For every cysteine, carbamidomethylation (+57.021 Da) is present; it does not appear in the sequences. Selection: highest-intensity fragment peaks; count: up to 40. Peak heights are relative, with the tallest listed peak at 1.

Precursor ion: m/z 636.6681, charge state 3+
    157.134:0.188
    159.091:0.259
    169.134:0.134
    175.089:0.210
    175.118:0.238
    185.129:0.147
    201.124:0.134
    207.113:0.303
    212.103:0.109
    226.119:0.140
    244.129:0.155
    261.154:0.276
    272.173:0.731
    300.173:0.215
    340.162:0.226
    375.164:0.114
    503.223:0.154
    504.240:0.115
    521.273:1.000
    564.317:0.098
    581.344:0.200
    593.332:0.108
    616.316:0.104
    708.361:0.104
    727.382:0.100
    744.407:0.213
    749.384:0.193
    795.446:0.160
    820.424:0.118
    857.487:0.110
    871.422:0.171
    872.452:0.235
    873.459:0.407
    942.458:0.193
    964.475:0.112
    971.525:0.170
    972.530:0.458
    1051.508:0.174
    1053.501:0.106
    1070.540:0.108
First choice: KLPNQYLSGSALDPYNK
Conf.: secure
Other candidates: nothing close
PTMs: none | Formula: C86H134N22O27 | Mass error: +1.9 ppm | Matched intensity: 42% | Bonds covered: 8 of 16 | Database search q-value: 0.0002
Fragment ions:
    157.134:0.188 = ?
    159.091:0.259 = ?
    169.134:0.134 = ?
    175.089:0.210 = ?
    175.118:0.238 = ?
    185.129:0.147 = ?
    201.124:0.134 = ?
    207.113:0.303 = ?
    212.103:0.109 = ?
    226.119:0.140 = ?
    244.129:0.155 = y_2-NH3
    261.154:0.276 = y_2
    272.173:0.731 = ?
    300.173:0.215 = ?
    340.162:0.226 = int(PNQ)
    375.164:0.114 = int(PYN)
    503.223:0.154 = int(PNQY)
    504.240:0.115 = y_4-NH3
    521.273:1.000 = y_4
    564.317:0.098 = b_5-NH3
    581.344:0.200 = b_5
    593.332:0.108 = ?
    616.316:0.104 = ?
    708.361:0.104 = ?
    727.382:0.100 = b_6-NH3
    744.407:0.213 = b_6
    749.384:0.193 = y_6
    795.446:0.160 = ?
    820.424:0.118 = y_7
    857.487:0.110 = b_7
    871.422:0.171 = ?
    872.452:0.235 = b_16-H2O²⁺
    873.459:0.407 = ?
    942.458:0.193 = ?
    964.475:0.112 = y_9
    971.525:0.170 = ?
    972.530:0.458 = ?
    1051.508:0.174 = y_10
    1053.501:0.106 = ?
    1070.540:0.108 = ?
Likely co-fragmented peptide: MAQAYDFALDK (2+), giving y_5 593.332; y_6 708.361; y_7 871.422; y_8 942.458

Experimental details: Sample source (organism): Bombyx mori. Sample details: material: whole animal; time: egg, freshly laid (white); stage: egg. Enzyme used for proteolysis: trypsin. How were the spectra acquired? On Orbitrap Exploris 480, using HCD.